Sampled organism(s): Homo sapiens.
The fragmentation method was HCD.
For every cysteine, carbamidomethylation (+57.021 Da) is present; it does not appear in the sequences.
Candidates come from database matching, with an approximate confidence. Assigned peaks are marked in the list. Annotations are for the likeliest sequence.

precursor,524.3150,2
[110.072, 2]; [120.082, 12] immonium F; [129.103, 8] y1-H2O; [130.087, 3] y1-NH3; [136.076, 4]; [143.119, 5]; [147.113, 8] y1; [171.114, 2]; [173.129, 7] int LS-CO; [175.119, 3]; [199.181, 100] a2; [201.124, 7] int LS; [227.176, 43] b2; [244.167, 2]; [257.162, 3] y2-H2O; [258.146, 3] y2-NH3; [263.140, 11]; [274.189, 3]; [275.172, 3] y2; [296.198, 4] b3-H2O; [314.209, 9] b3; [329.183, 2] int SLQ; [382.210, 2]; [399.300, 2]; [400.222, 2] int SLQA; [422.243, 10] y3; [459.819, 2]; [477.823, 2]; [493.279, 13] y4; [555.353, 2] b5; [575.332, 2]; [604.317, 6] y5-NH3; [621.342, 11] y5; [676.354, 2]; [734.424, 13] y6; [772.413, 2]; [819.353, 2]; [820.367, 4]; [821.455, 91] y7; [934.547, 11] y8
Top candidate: ILSLQAFQK
Conf.: confident, 99%
Elemental formula: C49H82N12O13
Calculated mass: 1046.6124 Da
Error: +2.9 ppm
Matched intensity: 88%
Species: Homo sapiens
Precursor neutral mass: 1046.615 Da
Order taken from the database: none